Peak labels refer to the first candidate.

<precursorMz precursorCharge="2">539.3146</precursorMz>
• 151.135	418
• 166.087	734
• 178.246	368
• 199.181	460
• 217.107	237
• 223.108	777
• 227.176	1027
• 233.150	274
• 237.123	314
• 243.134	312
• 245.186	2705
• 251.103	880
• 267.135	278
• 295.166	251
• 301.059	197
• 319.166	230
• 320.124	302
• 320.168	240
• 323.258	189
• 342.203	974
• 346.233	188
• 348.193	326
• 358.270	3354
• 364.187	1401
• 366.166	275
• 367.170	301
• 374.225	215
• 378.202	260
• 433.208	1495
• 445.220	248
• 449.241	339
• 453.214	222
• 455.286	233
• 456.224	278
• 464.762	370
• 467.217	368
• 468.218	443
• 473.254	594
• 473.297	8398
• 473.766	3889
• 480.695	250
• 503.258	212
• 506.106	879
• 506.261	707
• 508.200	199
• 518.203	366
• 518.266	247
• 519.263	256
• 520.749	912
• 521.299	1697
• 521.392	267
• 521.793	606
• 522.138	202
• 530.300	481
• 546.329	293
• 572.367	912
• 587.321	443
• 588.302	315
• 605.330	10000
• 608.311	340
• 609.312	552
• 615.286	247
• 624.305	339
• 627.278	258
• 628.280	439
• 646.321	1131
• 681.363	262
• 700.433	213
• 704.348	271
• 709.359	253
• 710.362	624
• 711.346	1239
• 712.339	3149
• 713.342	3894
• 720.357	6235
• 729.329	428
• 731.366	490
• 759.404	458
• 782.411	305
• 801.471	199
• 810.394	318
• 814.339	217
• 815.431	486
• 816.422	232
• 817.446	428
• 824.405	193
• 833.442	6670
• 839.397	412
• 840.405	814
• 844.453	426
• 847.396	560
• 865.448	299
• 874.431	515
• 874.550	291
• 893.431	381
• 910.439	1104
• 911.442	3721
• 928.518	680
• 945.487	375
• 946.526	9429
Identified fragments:
245.186  y2 +LL
358.270  y3 +I
473.297  y4 +D
572.367  y5 +V
801.471  y7 +TQ
378.202  b3 +YLT
506.261  b4 +Q
605.330  b5 +V
720.357  b6 +D
833.442  b7 +I
946.526  b8 +L
227.176  y2-18
455.286  y4-18
587.321  b5-18
588.302  b5-17
815.431  b7-18
816.422  b7-17
928.518  b8-18
342.203  int DIL
First choice: YLTQVDILL 0.98
Chemical formula: C51H84N10O15
Calculated mass: 1076.6118 Da
Intensity explained: 52%
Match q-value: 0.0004
Organism: Homo sapiens
Order taken from the database: Y1-L2
Further peaks fit a co-eluting peptide: SYLPFTEAF/2 at m/z 537.76, with y1 166.087, y2 237.123, b2 251.103, b3 364.187, y3 366.166, y4 467.217, b5 608.311, b6 709.359

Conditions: This sample is of Homo sapiens origin. The sample: material: CD34-enriched hematopoietic progenitor cells from mobilized blood; clinical group: benign (no hematological malignancy); extract: HLA class I peptides (W6/32 immunoaffinity); method: nano-LC-MS/MS, Orbitrap Fusion Lumos, CID, positive. The peptides were measured without protease digestion. Fragmentation was done with CID.